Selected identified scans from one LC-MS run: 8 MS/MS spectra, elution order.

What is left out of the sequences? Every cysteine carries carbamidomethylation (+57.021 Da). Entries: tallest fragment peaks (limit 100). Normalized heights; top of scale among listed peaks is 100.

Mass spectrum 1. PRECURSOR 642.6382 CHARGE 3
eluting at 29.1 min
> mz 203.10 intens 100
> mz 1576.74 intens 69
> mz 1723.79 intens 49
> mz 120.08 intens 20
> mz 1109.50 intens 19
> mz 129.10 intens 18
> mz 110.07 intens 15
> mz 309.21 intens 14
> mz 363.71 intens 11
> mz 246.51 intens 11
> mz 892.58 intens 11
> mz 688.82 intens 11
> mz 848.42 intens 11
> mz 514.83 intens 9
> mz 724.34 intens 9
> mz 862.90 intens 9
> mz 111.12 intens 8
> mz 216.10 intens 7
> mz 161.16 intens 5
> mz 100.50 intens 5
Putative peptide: TNTKESSSHHPGIAEFPS (0.90)
Calculated monoisotopic mass: 1924.8915 Da | Precursor mass error: +0.6 ppm | Explained intensity: 73%
Assignments: imm(H) = 110.07, imm(F) = 120.08, y2 = 203.10, b2 = 216.10, b13++ = 688.82, b14++ = 724.34, b10 = 1109.50, b15 = 1576.74, b16 = 1723.79

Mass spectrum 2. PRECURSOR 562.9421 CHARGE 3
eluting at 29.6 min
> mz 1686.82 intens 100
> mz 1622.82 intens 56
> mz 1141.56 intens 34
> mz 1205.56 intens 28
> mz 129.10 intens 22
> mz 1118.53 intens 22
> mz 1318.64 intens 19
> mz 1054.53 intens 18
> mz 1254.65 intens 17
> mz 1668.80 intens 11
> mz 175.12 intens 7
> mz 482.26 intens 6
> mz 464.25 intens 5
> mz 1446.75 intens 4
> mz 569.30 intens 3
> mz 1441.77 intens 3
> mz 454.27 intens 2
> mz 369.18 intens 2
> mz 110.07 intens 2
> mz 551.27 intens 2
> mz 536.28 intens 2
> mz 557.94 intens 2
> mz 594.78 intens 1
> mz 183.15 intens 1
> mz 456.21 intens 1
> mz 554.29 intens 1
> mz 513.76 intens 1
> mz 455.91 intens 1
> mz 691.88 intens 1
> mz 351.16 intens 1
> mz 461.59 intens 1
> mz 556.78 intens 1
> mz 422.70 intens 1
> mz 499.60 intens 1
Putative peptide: (pyro)-QEKLSPLGEEM(ox)RDR (0.90)
Calculated monoisotopic mass: 1685.8043 Da | Precursor mass error: +0.1 ppm | Explained intensity: 71%
Assignments: y1 = 175.12, b3-H2O = 351.16, b3 = 369.18, a4 = 454.27, b4-H2O = 464.25, b4 = 482.26, b5 = 569.30, y10-NH3++ = 594.78, y9-CH4SO = 1054.53, y9 = 1118.53, y10-CH4SO = 1141.56, y10 = 1205.56, y11-CH4SO = 1254.65, y11 = 1318.64, y12 = 1446.75, parent = 1686.82

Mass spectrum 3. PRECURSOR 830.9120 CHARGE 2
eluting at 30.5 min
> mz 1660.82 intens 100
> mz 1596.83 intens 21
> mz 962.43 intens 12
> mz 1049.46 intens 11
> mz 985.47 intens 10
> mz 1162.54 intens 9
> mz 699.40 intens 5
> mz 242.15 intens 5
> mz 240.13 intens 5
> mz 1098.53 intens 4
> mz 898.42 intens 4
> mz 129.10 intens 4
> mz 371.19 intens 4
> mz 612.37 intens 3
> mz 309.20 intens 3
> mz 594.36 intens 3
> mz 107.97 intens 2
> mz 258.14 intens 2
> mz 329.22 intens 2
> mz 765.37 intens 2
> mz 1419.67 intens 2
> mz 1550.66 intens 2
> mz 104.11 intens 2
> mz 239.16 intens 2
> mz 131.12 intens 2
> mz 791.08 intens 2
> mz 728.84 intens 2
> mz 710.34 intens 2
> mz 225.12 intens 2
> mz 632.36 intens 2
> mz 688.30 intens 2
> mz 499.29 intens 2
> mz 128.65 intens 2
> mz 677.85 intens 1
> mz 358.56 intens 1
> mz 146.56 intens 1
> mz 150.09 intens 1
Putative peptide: LQEKLSPLGEEM(ox)RD (0.90)
Calculated monoisotopic mass: 1659.8138 Da | Precursor mass error: -2.6 ppm | Explained intensity: 70%
Assignments: b2-NH3 = 225.12, b2 = 242.15, internal KLS = 329.22, b3 = 371.19, b4 = 499.29, b5-H2O = 594.36, b5 = 612.37, b6 = 699.40, y12++ = 710.34, y13-H2O++ = 765.37, y8-CH4SO = 898.42, y8 = 962.43, y9 = 1049.46, y10 = 1162.54, y12 = 1419.67, parent = 1660.82

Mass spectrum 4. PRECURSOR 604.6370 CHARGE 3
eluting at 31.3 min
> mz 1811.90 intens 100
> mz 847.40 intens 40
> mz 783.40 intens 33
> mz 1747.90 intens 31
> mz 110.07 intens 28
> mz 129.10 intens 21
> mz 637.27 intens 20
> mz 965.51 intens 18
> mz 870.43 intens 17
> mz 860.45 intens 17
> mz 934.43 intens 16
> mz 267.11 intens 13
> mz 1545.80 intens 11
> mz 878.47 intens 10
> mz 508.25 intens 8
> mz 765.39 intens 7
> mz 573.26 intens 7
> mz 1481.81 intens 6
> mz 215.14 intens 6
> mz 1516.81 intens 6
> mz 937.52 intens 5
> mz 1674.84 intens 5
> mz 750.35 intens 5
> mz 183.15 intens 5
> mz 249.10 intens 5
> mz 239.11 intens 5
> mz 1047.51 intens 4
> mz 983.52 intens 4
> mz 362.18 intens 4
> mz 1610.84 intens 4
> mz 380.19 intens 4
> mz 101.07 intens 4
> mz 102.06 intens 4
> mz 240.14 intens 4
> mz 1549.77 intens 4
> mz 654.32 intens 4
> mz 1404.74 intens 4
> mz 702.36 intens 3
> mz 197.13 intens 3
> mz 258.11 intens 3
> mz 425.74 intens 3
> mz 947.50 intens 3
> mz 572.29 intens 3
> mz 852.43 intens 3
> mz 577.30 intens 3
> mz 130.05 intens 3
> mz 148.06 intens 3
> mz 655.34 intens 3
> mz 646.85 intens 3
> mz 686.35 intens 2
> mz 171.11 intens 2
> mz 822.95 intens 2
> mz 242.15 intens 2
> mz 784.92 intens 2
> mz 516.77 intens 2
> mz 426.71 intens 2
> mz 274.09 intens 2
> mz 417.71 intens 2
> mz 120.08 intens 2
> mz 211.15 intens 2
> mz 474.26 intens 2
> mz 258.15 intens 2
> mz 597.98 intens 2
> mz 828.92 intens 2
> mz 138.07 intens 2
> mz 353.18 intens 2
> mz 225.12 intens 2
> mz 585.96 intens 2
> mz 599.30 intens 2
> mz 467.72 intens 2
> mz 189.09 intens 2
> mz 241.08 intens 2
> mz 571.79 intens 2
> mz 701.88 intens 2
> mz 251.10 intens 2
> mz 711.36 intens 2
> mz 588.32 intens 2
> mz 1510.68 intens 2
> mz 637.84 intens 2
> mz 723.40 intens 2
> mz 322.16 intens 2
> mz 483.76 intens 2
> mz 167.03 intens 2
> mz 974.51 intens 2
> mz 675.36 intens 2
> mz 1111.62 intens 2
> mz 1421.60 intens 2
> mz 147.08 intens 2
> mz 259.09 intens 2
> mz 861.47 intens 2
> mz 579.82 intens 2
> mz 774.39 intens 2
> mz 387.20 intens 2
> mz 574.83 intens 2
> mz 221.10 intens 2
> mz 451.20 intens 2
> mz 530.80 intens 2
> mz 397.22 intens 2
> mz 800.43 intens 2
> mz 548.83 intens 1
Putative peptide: HELQEKLSPLGEEM(ox)R (0.99)
Calculated monoisotopic mass: 1810.8883 Da | Precursor mass error: +0.5 ppm | Explained intensity: 60%
Assignments: imm(Q) = 101.07, imm(E) = 102.06, imm(H) = 110.07, a2 = 239.11, b2-H2O = 249.10, b2 = 267.11, y2 = 322.16, b3-H2O = 362.18, b3 = 380.19, y3 = 451.20, y8++ = 467.72, b4 = 508.25, y5-CH4SO = 573.26, b10++ = 588.32, y6-CH4SO = 686.35, y6 = 750.35, b6 = 765.39, y7-CH4SO = 783.40, y14-H2O++ = 828.92, y7 = 847.40, y8-CH4SO = 870.43, b7 = 878.47, y8 = 934.43, b8-H2O = 947.50, b8 = 965.51, y9-CH4SO = 983.52, y9 = 1047.51, y13 = 1545.80, y14-CH4SO = 1610.84, y14 = 1674.84, parent = 1811.90

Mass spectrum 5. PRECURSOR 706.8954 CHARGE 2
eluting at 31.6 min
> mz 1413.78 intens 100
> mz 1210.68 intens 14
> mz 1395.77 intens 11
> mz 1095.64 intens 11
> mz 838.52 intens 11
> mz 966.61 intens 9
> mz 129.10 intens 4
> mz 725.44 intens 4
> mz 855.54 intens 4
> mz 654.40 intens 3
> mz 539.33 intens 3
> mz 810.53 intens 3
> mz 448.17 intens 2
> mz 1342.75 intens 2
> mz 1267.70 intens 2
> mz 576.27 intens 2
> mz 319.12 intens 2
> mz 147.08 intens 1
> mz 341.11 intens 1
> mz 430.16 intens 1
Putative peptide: LAARLEALKENGGA (0.90)
Calculated monoisotopic mass: 1411.7783 Da | Precursor mass error: -1.5 ppm | Explained intensity: 24%
Assignments: y2 = 147.08, y5-NH3 = 430.16, b10-H2O++ = 539.33, b6 = 654.40, b7 = 725.44, a8 = 810.53, b8 = 838.52, b9 = 966.61, b10 = 1095.64

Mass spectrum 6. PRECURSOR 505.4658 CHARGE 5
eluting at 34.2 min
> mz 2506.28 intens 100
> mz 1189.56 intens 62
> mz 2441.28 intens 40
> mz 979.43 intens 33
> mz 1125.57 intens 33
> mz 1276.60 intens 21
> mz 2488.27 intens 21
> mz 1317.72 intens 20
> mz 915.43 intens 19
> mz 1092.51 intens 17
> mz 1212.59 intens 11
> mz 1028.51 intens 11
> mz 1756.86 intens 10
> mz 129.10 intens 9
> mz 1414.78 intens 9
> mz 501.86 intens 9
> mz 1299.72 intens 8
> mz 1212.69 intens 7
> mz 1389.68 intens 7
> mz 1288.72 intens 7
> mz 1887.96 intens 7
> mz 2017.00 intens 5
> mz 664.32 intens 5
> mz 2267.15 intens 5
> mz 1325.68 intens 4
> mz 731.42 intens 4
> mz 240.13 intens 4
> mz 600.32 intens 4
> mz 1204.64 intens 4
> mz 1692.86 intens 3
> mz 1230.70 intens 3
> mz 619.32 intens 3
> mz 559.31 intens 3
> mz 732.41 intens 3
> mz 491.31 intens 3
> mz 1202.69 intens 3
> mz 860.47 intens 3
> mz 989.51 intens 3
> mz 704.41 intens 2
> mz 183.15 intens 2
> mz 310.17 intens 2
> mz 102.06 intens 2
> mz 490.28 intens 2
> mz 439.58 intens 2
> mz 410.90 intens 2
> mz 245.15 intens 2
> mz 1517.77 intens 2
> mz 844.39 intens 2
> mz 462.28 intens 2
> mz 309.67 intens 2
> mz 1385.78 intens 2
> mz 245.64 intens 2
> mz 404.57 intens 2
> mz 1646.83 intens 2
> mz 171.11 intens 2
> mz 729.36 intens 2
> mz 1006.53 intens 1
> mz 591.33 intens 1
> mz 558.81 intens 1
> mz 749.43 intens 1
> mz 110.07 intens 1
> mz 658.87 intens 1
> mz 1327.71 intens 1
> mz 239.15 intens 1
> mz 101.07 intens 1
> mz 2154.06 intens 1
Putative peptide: QKLHELQEKLSPLGEEM(ox)RDRA (0.99)
Calculated monoisotopic mass: 2522.2911 Da | Precursor mass error: +0.6 ppm | Explained intensity: 61%
Assignments: a1 = 101.07, imm(E) = 102.06, imm(H) = 110.07, internal LG = 171.11, b2-H2O = 239.15, b2-NH3 = 240.13, b4-H2O++ = 245.15, b4-NH3++ = 245.64, b5-H2O++ = 309.67, b5-NH3++ = 310.17, b4-NH3 = 490.28, parent-H2O^5 = 501.86, b9-H2O++ = 558.81, b9-NH3++ = 559.31, y5-CH4SO = 600.32, b5-NH3 = 619.32, b11-H2O++ = 658.87, y5 = 664.32, y6-CH4SO = 729.36, b6-H2O = 731.42, b6-NH3 = 732.41, b6 = 749.43, b7-NH3 = 860.47, y8-CH4SO = 915.43, y8 = 979.43, b8-NH3 = 989.51, b8 = 1006.53, y9-CH4SO = 1028.51, y9 = 1092.51, y19-NH3++ = 1125.57, y10 = 1189.56, y11-CH4SO = 1212.59, b10-NH3 = 1230.70, y11 = 1276.60, b11-NH3 = 1317.72, y12-CH4SO = 1325.68, y12 = 1389.68, b12-NH3 = 1414.78, y13 = 1517.77, y14 = 1646.83, y15-H2O = 1756.86, y16 = 1887.96, y17 = 2017.00, y18 = 2154.06, y19 = 2267.15

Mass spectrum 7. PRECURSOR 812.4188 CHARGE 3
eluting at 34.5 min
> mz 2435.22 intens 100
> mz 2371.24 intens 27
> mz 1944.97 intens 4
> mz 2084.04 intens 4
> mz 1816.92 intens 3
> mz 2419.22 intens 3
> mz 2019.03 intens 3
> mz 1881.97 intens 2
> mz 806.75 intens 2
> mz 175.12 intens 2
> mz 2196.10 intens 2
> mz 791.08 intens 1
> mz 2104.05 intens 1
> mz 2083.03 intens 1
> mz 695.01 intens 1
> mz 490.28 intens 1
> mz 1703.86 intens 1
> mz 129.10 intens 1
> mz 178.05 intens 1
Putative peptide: (pyro)-QKLHELQEKLSPLGEEM(ox)RDR (0.90)
Calculated monoisotopic mass: 2434.2275 Da | Precursor mass error: +2.9 ppm | Explained intensity: 74%
Assignments: y1 = 175.12, b4 = 490.28, y17+++ = 695.01, parent-CH4SO+++ = 791.08, parent-NH3+++ = 806.75, y14 = 1703.86, y15 = 1816.92, y16-CH4SO = 1881.97, y17-CH4SO = 2019.03, y17 = 2083.03, y18 = 2196.10, parent = 2435.22

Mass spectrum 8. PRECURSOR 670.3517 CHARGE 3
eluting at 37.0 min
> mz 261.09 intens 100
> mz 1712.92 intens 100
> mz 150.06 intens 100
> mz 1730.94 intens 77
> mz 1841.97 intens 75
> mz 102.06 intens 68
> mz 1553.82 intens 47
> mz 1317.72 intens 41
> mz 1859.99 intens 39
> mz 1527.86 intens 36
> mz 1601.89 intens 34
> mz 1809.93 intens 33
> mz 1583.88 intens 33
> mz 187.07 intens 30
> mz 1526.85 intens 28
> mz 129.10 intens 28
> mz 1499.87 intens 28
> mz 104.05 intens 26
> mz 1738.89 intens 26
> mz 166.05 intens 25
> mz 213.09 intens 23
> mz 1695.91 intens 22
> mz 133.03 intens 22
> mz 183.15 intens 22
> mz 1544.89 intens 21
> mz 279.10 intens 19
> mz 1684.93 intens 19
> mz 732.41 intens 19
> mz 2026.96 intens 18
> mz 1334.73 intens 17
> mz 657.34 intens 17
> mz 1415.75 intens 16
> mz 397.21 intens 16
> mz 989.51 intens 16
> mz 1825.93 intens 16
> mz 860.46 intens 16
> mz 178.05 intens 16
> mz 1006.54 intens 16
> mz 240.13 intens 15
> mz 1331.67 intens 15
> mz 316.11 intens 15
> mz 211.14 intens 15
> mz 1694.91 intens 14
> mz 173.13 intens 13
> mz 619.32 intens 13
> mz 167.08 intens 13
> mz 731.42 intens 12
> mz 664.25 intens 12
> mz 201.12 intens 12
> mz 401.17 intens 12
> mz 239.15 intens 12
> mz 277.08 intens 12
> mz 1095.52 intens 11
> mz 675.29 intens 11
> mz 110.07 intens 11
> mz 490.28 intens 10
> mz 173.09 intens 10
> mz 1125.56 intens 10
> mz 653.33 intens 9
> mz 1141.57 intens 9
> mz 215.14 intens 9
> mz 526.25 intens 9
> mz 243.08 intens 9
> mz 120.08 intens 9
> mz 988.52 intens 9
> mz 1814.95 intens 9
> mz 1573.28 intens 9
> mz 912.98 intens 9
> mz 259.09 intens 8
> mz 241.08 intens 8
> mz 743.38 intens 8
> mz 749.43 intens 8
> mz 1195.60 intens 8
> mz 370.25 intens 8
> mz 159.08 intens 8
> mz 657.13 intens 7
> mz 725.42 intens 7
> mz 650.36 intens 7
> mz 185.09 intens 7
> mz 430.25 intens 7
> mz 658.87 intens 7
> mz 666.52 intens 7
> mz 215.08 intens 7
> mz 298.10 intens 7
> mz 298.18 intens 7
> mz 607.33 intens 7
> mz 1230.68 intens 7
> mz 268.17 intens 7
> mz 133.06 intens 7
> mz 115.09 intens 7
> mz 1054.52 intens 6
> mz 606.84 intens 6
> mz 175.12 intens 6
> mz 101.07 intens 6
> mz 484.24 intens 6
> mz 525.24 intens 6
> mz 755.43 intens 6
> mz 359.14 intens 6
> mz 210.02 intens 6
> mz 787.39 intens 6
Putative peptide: QKLHELQEKLSPLGEEM (0.99)
Calculated monoisotopic mass: 2008.0299 Da | Precursor mass error: +1.7 ppm | Explained intensity: 66%
Assignments: a1 = 101.07, imm(E) = 102.06, imm(M) = 104.05, imm(H) = 110.07, b2-H2O++ = 120.08, y1 = 150.06, internal GE-CO = 159.08, internal SP-H2O = 167.08, internal LS-CO = 173.13, internal PL-CO = 183.15, internal SP = 185.09, internal GE = 187.07, internal LS = 201.12, internal PL = 211.14, b2-H2O = 239.15, b2-NH3 = 240.13, internal EE-H2O = 241.08, internal EE = 259.09, y2-H2O = 261.09, internal PLG = 268.17, y2 = 279.10, internal GEE-H2O = 298.10, internal LSP = 298.18, internal GEE = 316.11, b3 = 370.25, internal PLGE = 397.21, b7-H2O++ = 430.25, b4-NH3 = 490.28, internal PLGEE = 526.25, b5-NH3 = 619.32, b11-H2O++ = 658.87, y6 = 675.29, b6-H2O = 731.42, b6-NH3 = 732.41, b6 = 749.43, b7-NH3 = 860.46, b8-H2O = 988.52, b8-NH3 = 989.51, b8 = 1006.54, b10-NH3 = 1230.68, b11-NH3 = 1317.72, b11 = 1334.73, b13-H2O = 1526.85, b13-NH3 = 1527.86, b13 = 1544.89, b14-H2O = 1583.88, b14 = 1601.89, b15-H2O = 1712.92, b15 = 1730.94, b16-H2O = 1841.97, b16 = 1859.99

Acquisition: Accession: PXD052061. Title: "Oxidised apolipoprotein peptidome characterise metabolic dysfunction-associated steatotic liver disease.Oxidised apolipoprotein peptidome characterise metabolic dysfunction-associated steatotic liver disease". The sample originates from Homo sapiens. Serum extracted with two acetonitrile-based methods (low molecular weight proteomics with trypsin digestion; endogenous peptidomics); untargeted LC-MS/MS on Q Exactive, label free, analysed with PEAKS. Conditions of this sample: material: serum. Prep note: protease digestion skipped. Instrument = Q Exactive.